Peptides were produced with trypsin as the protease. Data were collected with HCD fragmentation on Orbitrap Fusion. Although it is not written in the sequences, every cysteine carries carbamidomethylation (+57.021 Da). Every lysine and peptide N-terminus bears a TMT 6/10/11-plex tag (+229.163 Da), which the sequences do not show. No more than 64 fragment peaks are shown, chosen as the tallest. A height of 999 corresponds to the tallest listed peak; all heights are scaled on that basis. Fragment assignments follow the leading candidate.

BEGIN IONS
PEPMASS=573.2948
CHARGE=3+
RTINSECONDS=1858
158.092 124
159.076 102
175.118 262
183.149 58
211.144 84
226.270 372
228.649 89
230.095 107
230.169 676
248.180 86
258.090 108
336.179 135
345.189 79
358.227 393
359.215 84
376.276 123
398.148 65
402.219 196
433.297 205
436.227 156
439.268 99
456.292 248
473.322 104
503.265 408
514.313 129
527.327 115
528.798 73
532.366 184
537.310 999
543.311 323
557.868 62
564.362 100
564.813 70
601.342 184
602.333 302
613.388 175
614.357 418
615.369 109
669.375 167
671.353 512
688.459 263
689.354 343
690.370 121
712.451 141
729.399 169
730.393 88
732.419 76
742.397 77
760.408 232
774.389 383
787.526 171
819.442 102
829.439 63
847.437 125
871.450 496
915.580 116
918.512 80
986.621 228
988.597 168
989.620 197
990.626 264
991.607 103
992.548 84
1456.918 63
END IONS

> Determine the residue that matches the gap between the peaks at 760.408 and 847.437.
For a gap of 87.029, the match is serine (S), with residue mass 87.032.

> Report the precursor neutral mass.
1716.863 Da, from (m/z − 1.00728) × 3.

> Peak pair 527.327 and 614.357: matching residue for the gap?
That is a gap of 87.030, so it matches serine (S) (residue mass 87.032).

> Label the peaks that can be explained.
y_1 +R 175.118; y_4 +PLA 456.292; y_4^2 228.649; y_5 +A 527.327; y_6 +S 614.357; y_7 +C 774.389; y_8 +P 871.450; y_8^2 436.227; b_2 +GD 402.219; b_3 +T 503.265; b_4 +V 602.333; b_5 +S 689.354; b_6 +A 760.408; b_7 +S 847.437; y_1-NH3 158.092; y_4-NH3 439.268; b_5-H2O 671.353; b_6-H2O 742.397; b_7-H2O 829.439; a_7 819.442; cleaved tag 230.169

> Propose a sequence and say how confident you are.
GDTVSASPCSAPLAR 99%

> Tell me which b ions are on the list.
b2, b3, b4, b5, b6 and b7.